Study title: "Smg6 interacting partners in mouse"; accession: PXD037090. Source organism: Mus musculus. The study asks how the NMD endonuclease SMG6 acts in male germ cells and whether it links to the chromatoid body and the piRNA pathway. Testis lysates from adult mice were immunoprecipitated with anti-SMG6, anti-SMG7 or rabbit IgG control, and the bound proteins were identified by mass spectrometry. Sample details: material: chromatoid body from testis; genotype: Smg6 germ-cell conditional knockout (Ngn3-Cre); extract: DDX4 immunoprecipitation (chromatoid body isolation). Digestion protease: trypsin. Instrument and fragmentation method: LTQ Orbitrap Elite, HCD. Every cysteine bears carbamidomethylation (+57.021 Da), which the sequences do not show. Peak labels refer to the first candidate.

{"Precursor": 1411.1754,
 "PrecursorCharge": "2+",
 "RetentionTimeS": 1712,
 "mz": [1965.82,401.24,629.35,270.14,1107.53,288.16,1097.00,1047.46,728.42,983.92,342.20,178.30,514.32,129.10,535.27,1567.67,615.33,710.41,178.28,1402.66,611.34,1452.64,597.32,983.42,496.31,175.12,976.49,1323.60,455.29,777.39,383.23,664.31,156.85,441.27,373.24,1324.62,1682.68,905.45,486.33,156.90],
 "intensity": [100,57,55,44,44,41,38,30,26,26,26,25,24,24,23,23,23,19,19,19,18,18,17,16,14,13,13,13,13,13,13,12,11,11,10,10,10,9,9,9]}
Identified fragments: y1 = 175.12, b3-H2O = 270.14, b3 = 288.16, internal-LLD = 342.20, a4 = 373.24, b4-H2O = 383.23, b4 = 401.24, internal-LLDV = 441.27, internal-ILLD = 455.29, a5 = 486.33, b5-H2O = 496.31, b5 = 514.32, y4 = 535.27, b6-H2O = 611.34, b6 = 629.35, y5 = 664.31, b7-H2O = 710.41, b7 = 728.42, y6 = 777.39, y7 = 905.45, y8 = 976.49, y16²⁺ = 983.42, y16²⁺+i = 983.92, y17²⁺ = 1047.46, y18²⁺ = 1097.00, y9 = 1107.53, y11 = 1323.60, precursor-NH3²⁺ = 1402.66, y12 = 1452.64, y13 = 1567.67, y14 = 1682.68, y16 = 1965.82
Candidate sequences:
1. SSILLDVKPWDDETDMAQLETCVR (prob. 0.99)
Modified residues: only the fixed ones; Bond coverage: 17 of 23; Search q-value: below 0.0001; Protein match: Elongation factor 1-delta (Eef1d, P57776); Location: 196-219; Order not fixed by the main ion series: S1-I3, P9-W10, T14-D15, T21-V23